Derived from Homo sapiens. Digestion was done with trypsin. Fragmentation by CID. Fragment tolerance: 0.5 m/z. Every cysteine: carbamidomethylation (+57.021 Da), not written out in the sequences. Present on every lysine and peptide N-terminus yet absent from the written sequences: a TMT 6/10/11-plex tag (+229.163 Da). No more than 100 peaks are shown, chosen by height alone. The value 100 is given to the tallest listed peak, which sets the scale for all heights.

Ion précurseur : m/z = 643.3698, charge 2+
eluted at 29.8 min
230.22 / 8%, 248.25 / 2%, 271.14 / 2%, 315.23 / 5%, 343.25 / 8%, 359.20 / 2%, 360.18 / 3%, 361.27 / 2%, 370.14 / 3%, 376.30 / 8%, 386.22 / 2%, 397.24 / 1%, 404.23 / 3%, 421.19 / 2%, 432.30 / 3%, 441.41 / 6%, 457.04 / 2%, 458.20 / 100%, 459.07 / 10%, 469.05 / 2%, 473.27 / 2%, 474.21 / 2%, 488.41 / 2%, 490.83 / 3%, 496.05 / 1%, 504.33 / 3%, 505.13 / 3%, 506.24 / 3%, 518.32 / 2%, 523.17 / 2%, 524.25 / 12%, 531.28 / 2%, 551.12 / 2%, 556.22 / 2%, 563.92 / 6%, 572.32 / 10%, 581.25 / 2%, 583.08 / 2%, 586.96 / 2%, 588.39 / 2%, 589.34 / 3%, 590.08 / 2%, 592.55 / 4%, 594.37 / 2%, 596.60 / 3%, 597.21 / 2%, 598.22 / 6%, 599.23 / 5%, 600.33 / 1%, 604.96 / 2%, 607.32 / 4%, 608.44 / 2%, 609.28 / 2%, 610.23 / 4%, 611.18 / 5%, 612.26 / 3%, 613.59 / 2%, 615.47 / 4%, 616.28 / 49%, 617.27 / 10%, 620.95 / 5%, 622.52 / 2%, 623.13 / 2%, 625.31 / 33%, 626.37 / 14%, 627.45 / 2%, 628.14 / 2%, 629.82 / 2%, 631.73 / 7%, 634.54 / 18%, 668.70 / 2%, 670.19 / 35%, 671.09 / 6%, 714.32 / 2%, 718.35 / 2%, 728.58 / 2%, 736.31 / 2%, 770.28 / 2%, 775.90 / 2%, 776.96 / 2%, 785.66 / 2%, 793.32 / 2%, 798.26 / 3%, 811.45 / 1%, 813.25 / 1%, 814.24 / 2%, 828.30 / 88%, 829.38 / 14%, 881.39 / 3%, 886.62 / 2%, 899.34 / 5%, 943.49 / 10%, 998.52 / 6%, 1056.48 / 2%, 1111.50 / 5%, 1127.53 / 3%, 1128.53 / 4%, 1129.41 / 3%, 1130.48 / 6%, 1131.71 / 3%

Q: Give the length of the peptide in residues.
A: The peptide is 9 residues long.

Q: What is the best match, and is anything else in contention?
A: IDPDQTVIR, probability 0.99

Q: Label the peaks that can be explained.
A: y5 (616.28); y7 +PD (828.30); y8 +D (943.49); b1 +I (343.25); b2 +D (458.20); b4 +PD (670.19); b5 +Q (798.26); b6 +T (899.34); b7 +V (998.52); b8 +I (1111.50); y2-NH3 (271.14); y3-NH3 (370.14); y5-H2O (598.22); b6-H2O (881.39); a1 (315.23); prec-H2O^2+ (634.54); b2 13C (459.07); y5 13C (617.27); b4 13C (671.09); y7 13C (829.38)

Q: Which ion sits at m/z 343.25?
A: m/z 343.25 is due to b1, that is, the first residue (I), charge 1+.

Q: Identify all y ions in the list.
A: y5, y7 and y8.

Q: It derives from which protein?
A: Zinc finger FYVE domain-containing protein 16 (ZFYVE16, Q7Z3T8), residues 456 to 464.

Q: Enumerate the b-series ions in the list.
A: b1, b2, b4, b5, b6, b7 and b8.